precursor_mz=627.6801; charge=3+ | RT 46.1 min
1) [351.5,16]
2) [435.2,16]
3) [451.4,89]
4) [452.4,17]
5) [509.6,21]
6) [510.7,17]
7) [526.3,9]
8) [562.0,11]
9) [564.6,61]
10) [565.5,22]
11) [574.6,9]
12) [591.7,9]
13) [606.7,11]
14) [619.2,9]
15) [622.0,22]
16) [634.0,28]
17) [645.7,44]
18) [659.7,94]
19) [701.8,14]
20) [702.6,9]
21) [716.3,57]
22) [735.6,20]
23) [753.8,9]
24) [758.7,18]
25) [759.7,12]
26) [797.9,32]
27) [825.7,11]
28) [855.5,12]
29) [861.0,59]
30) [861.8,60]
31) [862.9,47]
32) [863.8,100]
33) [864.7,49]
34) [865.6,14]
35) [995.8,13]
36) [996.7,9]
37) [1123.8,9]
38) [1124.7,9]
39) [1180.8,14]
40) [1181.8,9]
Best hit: (+304.21)-AMVEEMQGHLK(+304.21)
Assignment confidence: 99%
Molecular formula: C69[13C]14H139N17[15N]4O23S2; Backbone bonds with an ion: 9 of 10; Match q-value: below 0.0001; Protein's organism: Homo sapiens; Residues whose order the peaks leave open: M2-V3
Fragment matches: 451.4 y1, 564.6 y2, 351.5 y3 2+, 758.7 y4, 509.6 y6 2+, 753.8 y10 2+, 606.7 b3, 735.6 b4, 995.8 b6, 1123.8 b7, 1180.8 b8, 659.7 b9 2+, 716.3 b10 2+, 622.0 precursor-H2O 3+, 452.4 y1 iso1, 565.5 y2 iso1, 759.7 y4 iso1, 996.7 b6 iso1, 1181.8 b8 iso1

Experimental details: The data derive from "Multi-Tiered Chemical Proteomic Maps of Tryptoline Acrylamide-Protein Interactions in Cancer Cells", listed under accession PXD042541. Sampled organism(s): Homo sapiens. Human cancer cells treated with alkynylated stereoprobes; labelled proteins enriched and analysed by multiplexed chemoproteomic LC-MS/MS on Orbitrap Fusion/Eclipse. Protein cleavage by trypsin. Frag. method: CID. Fragment m/z values are accurate only to about 0.5.